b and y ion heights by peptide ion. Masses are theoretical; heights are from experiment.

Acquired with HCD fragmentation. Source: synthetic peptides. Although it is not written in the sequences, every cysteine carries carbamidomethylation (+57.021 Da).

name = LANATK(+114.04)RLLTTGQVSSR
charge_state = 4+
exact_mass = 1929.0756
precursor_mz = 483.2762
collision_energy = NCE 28
175.095, 2 "y3++"
175.119, 5 "y1"
185.128, 14 "b2"
224.629, 8 "y4++"
262.151, 10 "y2"
299.171, 5 "b3"
349.183, 100 "y3"
370.208, 3 "b4"
448.251, 71 "y4"
474.759, 2 "y9++"
491.793, 2 "b8++"
548.335, 4 "b9++"
576.310, 9 "y5"
582.659, 3 "y15+++"
598.859, 9 "b10++"
606.338, 3 "y16+++"
633.331, 8 "y6"
649.383, 5 "b11++"
677.894, 10 "b12++"
734.379, 5 "y7"
741.923, 14 "b13++"
780.944, 4 "y13++"
835.427, 3 "y8"
982.579, 3 "b8"
1095.663, 6 "b9"

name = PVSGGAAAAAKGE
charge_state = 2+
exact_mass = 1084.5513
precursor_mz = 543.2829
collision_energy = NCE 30
197.128, 52 "b2"
205.082, 3 "y2"
284.160, 15 "b3"
333.177, 18 "y3"
341.182, 6 "b4"
398.203, 6 "b5"
404.214, 7 "y4"
441.246, 4 "b11++"
469.241, 6 "b6"
469.756, 7 "b12++"
475.251, 11 "y5"
540.278, 7 "b7"
546.288, 7 "y6"
611.315, 7 "b8"
617.325, 11 "y7"
682.352, 12 "b9"
745.384, 5 "y9"
753.389, 10 "b10"
802.405, 15 "y10"
889.437, 100 "y11"
988.506, 14 "y12"

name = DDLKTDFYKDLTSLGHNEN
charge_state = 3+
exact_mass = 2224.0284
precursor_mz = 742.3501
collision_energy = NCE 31
133.061, 87 "y1"
231.061, 31 "b2"
262.103, 13 "y2"
344.145, 22 "b3"
376.146, 20 "y3"
513.205, 18 "y4"
563.774, 24 "b9++"
570.227, 53 "y5"
573.288, 27 "b5"
614.302, 31 "y11++"
621.288, 100 "b10++"
677.830, 27 "b11++"
683.311, 33 "y6"
688.315, 29 "b6"
728.354, 18 "b12++"
770.343, 71 "y7"
835.383, 42 "b7"
871.390, 93 "y8"
877.405, 60 "y15++"
984.474, 38 "y9"
998.447, 44 "b8"
1099.501, 44 "y10"
1227.596, 16 "y11"

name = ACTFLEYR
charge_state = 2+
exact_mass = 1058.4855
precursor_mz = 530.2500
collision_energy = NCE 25
175.119, 3 "y1"
232.075, 35 "b2"
333.123, 7 "b3"
338.182, 12 "y2"
364.192, 4 "y5++"
414.716, 1 "y6++"
467.225, 16 "y3"
480.191, 2 "b4"
494.731, 14 "y7++"
580.309, 29 "y4"
727.377, 39 "y5"
828.425, 100 "y6"
988.456, 1 "y7"

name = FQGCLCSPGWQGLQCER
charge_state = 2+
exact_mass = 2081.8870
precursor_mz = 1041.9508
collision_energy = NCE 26
175.119, 7 "y1"
276.134, 17 "b2"
304.162, 4 "y2"
333.156, 7 "b3"
464.192, 18 "y3"
493.186, 11 "b4"
592.251, 21 "y4"
606.270, 10 "b5"
615.788, 3 "y10++"
659.304, 2 "y11++"
705.335, 5 "y5"
739.319, 3 "y12++"
762.356, 42 "y6"
766.301, 11 "b6"
853.333, 17 "b7"
875.877, 4 "y14++"
890.415, 32 "y7"
904.387, 21 "y15++"
950.386, 2 "b8"
968.417, 4 "y16++"
1007.407, 4 "b9"
1076.494, 8 "y8"
1133.516, 8 "y9"
1193.487, 8 "b10"
1230.568, 100 "y10"
1317.600, 37 "y11"
1321.545, 7 "b11"
1477.631, 19 "y12"
1491.651, 2 "b13"
1590.715, 6 "y13"
1807.767, 2 "y15"

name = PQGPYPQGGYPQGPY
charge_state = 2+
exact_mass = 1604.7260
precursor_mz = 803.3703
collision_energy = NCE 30
182.081, 4 "y1"
226.119, 54 "b2"
279.134, 91 "y2"
283.140, 30 "b3"
336.155, 69 "y3"
543.256, 42 "b5"
561.267, 100 "y5"
768.367, 16 "b7"
825.389, 7 "b8"
882.410, 6 "b9"
1045.474, 48 "b10"
1063.484, 14 "y10"
1270.585, 14 "b12"
1327.607, 17 "b13"

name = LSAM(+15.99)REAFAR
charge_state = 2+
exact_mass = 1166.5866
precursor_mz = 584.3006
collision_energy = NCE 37
175.119, 100 "y1"
201.123, 29 "b2"
246.156, 11 "y2"
272.160, 3 "b3"
375.206, 15 "y6++"
388.192, 9 "b7++"
393.224, 14 "y3"
464.262, 43 "y4"
575.297, 23 "b5"
593.304, 44 "y5"
704.340, 4 "b6"
775.377, 7 "b7"
993.482, 2 "b9"

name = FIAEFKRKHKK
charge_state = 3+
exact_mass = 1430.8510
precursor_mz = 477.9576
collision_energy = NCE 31
147.113, 2 "y1"
261.160, 7 "b2"
275.208, 3 "y2"
412.267, 1 "y3"
486.317, 5 "y7++"
550.838, 5 "y8++"
586.357, 100 "y9++"
642.899, 21 "y10++"